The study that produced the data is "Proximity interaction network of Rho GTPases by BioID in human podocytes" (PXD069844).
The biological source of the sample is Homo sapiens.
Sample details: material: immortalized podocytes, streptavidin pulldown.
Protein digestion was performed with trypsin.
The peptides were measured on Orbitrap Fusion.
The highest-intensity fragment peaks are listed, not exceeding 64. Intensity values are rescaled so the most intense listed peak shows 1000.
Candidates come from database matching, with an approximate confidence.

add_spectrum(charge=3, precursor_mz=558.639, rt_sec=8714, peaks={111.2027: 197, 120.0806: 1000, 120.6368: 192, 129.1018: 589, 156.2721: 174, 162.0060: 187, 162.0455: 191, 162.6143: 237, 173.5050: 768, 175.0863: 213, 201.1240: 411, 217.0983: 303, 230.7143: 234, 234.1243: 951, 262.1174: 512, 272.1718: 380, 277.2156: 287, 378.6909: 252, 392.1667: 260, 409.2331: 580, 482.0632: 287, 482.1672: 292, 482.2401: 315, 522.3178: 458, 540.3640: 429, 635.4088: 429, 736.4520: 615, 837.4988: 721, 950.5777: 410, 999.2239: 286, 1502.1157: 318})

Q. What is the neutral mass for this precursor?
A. 1672.895 Da, calculated as (m/z − 1.00728) × 3.

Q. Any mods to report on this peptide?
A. Nope.

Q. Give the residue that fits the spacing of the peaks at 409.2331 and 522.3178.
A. The match is leucine or isoleucine (L/I): gap 113.0847, residue mass 113.0841.

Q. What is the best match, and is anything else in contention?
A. NFSLFDLTTLIHPR (99%)

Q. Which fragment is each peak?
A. y2 272.1718; y3 409.2331; y4 522.3178; y5 635.4088; y6 736.4520; y7 837.4988; y8 950.5777; b2 262.1174; a2 234.1243; internal-SL 201.1240; imm(F) 120.0806

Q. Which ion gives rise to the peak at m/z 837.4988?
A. Peak at m/z 837.4988, assigned y7: the last 7 residues (TTLIHPR), charge 1+.